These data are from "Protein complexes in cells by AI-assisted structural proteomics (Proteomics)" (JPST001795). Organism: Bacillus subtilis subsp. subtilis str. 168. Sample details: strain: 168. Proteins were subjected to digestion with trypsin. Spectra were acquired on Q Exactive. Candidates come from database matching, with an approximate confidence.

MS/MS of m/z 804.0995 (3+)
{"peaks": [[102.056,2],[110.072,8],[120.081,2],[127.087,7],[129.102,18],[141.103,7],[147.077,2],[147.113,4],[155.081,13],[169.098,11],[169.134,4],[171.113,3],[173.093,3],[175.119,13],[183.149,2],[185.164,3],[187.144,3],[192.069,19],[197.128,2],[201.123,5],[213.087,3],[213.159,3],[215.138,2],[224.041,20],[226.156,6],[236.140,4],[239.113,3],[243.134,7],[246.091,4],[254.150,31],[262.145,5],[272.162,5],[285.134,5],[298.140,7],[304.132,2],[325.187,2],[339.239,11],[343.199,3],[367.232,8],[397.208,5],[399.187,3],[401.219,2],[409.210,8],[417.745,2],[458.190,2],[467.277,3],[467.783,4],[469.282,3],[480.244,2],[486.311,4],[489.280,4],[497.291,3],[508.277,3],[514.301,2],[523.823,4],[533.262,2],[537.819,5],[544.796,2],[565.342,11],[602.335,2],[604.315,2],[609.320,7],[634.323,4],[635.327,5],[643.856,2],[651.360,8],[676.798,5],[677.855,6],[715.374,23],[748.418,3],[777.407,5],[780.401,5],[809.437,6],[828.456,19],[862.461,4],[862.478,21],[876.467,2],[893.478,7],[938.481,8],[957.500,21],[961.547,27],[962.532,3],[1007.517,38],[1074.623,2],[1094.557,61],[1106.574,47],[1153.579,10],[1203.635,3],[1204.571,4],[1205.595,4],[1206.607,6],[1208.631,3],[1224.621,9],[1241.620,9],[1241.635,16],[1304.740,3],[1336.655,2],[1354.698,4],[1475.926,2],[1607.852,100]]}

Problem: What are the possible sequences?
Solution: KVVTHPAEVLETPAETVTVFDK
Estimated probability: 0.99

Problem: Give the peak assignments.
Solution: 1106.574 (y10); 961.547 (b9); 862.478 (b8); 129.102 (y1-H2O); 565.342 (b5); 938.481 (y8); 409.210 (y3); 110.072 (Imm-H); 609.320 (y5); 298.140 (int. PAE); 809.437 (y7); 262.145 (y2); 537.819 (b10++); 397.208 (int. PAEV); 147.113 (y1); 508.277 (y4); 1304.740 (b12); 399.187 (int. ETPA); 102.056 (Imm-E); 1074.623 (b10); 1336.655 (y12); 120.081 (Imm-F); 602.335 (b11++); 604.315 (y11++); 643.856 (b12-H2O++)

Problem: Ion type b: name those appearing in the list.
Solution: b5, b8, b9, b10, b11 and b12.

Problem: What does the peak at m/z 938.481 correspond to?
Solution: The signal at m/z 938.481 is annotated y8: the last 8 residues (ETVTVFDK), charge 1+.

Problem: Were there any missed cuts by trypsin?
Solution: The count is 1, after K1.

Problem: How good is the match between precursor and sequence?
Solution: Expected m/z 804.1003; deviation -1.0 ppm.